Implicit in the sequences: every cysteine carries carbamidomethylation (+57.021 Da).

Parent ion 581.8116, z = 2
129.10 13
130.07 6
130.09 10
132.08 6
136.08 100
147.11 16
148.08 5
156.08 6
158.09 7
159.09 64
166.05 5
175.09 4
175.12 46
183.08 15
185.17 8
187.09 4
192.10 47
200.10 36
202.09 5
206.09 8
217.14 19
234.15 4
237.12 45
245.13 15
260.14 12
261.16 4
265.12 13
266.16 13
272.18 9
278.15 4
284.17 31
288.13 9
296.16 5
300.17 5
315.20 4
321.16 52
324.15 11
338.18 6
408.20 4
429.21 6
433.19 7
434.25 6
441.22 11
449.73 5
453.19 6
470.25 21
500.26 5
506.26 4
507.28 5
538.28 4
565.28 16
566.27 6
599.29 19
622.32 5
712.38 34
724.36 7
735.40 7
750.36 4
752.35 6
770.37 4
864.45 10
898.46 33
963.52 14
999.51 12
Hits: {"AQVELDNFVK": "highly likely, 90%"}
Modified residues: none
Theoretical neutral mass: 1161.6030 Da
Source protein: K Homology domain-containing protein (A0A8R2QUL6)
Order not fixed by the main ion series: A1-Q2, D6-N7, F8-V9
Annotated peaks:
129.10 13 y(1)-H2O
130.07 6 n/a
130.09 10 y(1)-NH3
132.08 6 n/a
136.08 100 n/a
147.11 16 y(1)
148.08 5 n/a
156.08 6 n/a
158.09 7 n/a
159.09 64 n/a
166.05 5 n/a
175.09 4 n/a
175.12 46 n/a
183.08 15 b(2)-NH3
185.17 8 n/a
187.09 4 n/a
192.10 47 n/a
200.10 36 b(2)
202.09 5 n/a
206.09 8 n/a
217.14 19 n/a
234.15 4 n/a
237.12 45 n/a
245.13 15 n/a
260.14 12 n/a
261.16 4 n/a
265.12 13 n/a
266.16 13 n/a
272.18 9 n/a
278.15 4 n/a
284.17 31 n/a
288.13 9 n/a
296.16 5 n/a
300.17 5 n/a
315.20 4 n/a
321.16 52 n/a
324.15 11 n/a
338.18 6 n/a
408.20 4 n/a
429.21 6 n/a
433.19 7 n/a
434.25 6 n/a
441.22 11 n/a
449.73 5 n/a
453.19 6 n/a
470.25 21 n/a
500.26 5 n/a
506.26 4 n/a
507.28 5 n/a
538.28 4 n/a
565.28 16 n/a
566.27 6 n/a
599.29 19 n/a
622.32 5 y(5)
712.38 34 n/a
724.36 7 n/a
735.40 7 y(6)
750.36 4 n/a
752.35 6 b(7)-H2O
770.37 4 b(7)
864.45 10 y(7)
898.46 33 n/a
963.52 14 y(8)
999.51 12 n/a

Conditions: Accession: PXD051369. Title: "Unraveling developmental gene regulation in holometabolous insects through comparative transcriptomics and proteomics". The specimen is from Bombyx mori. The sample: material: whole animal; time: pupa, day 3 post-pupation; stage: pupa. Enzyme: trypsin. The spectra come from Orbitrap Exploris 480, and fragmentation was by HCD.